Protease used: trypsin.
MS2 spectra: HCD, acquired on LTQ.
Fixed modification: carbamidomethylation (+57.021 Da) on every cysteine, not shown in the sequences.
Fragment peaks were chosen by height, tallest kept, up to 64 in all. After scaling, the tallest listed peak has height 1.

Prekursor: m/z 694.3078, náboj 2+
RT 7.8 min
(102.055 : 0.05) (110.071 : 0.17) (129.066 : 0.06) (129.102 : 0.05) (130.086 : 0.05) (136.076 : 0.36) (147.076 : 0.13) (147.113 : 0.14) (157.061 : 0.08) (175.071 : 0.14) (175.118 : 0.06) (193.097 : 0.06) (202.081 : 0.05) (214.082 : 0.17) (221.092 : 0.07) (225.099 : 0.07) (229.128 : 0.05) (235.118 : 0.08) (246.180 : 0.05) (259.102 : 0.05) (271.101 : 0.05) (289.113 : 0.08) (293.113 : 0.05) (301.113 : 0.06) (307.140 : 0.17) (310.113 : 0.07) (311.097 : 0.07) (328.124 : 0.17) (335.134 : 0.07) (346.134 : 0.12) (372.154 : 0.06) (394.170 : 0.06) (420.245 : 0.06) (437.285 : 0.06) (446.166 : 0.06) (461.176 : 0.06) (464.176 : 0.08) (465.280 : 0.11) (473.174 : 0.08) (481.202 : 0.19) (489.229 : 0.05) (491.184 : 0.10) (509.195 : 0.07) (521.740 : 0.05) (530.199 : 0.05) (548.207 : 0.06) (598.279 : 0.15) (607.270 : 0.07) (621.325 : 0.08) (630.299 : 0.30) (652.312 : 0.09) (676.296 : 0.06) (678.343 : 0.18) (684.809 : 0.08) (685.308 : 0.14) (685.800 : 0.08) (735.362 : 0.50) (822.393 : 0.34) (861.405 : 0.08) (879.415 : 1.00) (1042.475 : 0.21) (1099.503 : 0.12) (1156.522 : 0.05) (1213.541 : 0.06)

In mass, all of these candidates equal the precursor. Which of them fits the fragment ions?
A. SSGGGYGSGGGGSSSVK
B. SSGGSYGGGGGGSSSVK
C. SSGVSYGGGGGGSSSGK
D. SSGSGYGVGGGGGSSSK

Option: A; peptide: SSGGGYGSGGGGSSSVK. Count the b and y ions that match: 18 for A, 12 for B, 5 for C and 5 for D.

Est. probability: 99%
Fragment matches: y11 at 879.42; y9 at 735.36; immonium Y at 136.08; y10 at 822.39; y12 at 1042.48; a6 at 481.20; y8 at 678.34; b3-H2O at 214.08; b5-H2O at 328.12; parent-H2O(2+) at 685.31; b2 at 175.07; y1 at 147.11; a2 at 147.08; b5 at 346.13; y13 at 1099.50; b6-H2O at 491.18; y11-H2O at 861.41; y7 at 621.33; b2-H2O at 157.06; b4 at 289.11; parent-NH3(2+) at 685.80; internal GY at 221.09; b6 at 509.20; internal GGGY at 335.13; y15(2+) at 607.27; internal GY-CO at 193.10; y15 at 1213.54; y4 at 420.25; b7-H2O at 548.21; internal SGGG at 259.10; y14 at 1156.52; y1-H2O at 129.10; b4-H2O at 271.10; y2 at 246.18; y12(2+) at 521.74; internal SGG at 202.08; y1-NH3 at 130.09